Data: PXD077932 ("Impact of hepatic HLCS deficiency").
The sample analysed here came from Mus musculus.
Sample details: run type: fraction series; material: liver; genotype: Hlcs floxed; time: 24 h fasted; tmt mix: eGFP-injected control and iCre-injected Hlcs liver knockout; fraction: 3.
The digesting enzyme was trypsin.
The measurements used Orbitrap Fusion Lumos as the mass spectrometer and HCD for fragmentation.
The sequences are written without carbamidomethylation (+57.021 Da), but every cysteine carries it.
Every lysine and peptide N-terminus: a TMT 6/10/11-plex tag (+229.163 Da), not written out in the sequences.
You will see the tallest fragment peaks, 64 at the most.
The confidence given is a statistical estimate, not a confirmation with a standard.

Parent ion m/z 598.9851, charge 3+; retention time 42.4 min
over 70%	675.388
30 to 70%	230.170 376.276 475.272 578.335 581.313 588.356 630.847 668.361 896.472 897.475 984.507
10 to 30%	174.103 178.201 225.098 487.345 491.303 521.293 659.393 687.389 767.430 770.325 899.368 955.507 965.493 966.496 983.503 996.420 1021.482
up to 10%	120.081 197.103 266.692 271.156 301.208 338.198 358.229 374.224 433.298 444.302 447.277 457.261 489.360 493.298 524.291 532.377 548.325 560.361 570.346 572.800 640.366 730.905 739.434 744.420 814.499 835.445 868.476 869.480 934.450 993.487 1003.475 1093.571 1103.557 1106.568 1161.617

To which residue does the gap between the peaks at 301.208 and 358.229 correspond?
Observed 57.021, residue mass 57.021, matched to glycine (G).

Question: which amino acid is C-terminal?
K, lysine.

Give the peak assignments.
120.081 = immonium F | 230.170 = cleaved tag | 301.208 = b1 | 338.198 = y4++ | 358.229 = b2 | 376.276 = y1 | 491.303 = y2 | 493.298 = a3 | 521.293 = b3 | 578.335 = y3 | 640.366 = a4 | 668.361 = b4 | 675.388 = y4 | 739.434 = a5 | 767.430 = b5 | 868.476 = a6 | 896.472 = b6 | 897.475 = b6 M+1 | 955.507 = a7 | 965.493 = b7-H2O | 983.503 = b7

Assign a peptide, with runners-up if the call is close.
AGYFVESHPSDK
Match confidence: near certain

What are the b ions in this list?
b1, b2, b3, b4, b5, b6 and b7.

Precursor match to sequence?
The theoretical value, m/z 598.9857, yields a relative error of -1.1 ppm.